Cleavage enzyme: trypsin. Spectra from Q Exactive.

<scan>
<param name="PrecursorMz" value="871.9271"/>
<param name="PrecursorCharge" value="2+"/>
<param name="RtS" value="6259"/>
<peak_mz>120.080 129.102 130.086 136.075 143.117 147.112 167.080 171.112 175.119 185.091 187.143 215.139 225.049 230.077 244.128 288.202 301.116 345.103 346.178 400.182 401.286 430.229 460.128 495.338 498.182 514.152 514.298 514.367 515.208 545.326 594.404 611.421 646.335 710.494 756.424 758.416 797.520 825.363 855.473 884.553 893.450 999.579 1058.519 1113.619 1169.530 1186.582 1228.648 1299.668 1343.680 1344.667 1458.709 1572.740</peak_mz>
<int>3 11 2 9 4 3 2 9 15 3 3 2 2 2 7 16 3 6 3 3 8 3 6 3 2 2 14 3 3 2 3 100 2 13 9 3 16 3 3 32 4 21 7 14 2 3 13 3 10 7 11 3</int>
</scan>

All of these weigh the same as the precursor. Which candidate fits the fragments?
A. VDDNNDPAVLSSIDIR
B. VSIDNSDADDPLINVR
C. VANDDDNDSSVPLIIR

Answer: C
Matched b and y ions by option: 3 for A, 1 for B and 17 for C.

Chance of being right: 99%
Marked peaks: {"175.119": "y1", "288.202": "y2", "401.286": "y3", "514.367": "y4", "611.421": "y5", "710.494": "y6", "797.520": "y7", "884.553": "y8", "999.579": "y9", "1113.619": "y10", "1228.648": "y11", "1343.680": "y12", "1458.709": "y13", "1572.740": "y14", "171.112": "b2", "400.182": "b4", "515.208": "b5", "498.182": "b5-NH3", "143.117": "a2", "230.077": "internal ND", "301.116": "internal AND", "345.103": "internal NDD", "460.128": "internal NDDD"}